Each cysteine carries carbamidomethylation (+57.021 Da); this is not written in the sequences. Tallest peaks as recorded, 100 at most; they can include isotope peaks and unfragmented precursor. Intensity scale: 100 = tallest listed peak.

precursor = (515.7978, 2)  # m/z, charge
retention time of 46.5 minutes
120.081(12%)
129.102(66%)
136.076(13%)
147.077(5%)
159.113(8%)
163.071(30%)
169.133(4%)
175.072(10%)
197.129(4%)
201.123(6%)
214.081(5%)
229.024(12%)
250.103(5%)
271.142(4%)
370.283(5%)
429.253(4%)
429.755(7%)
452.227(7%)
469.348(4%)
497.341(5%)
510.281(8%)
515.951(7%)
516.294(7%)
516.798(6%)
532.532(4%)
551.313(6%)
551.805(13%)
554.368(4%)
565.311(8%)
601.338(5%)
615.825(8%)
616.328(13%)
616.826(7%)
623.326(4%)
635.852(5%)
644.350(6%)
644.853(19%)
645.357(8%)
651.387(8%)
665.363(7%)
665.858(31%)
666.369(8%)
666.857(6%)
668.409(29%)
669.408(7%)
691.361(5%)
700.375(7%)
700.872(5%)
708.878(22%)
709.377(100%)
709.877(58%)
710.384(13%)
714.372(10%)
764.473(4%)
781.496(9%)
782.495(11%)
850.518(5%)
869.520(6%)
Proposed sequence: KVGIVGNLSSG (secure, 99%)
Mods: none | Theoretical neutral mass: 1029.5819 Da | Mass error: -0.8 ppm | Explained intensity: 16% | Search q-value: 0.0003 | Taxon: Homo sapiens
Fragment matches:
  163.071 y2+
  250.103 y3+
  469.348 a5+
  497.341 b5+
  554.368 b6+
  651.387 b7-NH3+
  668.409 b7+
  669.408 b7+ iso1
  764.473 b8-NH3+
  781.496 b8+
  850.518 b9-H2O+

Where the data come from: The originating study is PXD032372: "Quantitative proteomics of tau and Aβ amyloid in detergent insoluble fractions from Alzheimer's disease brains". The sample originates from Homo sapiens. Digestion enzyme: Lys-N. Spectra were acquired by HCD fragmentation; the instrument was Orbitrap Eclipse.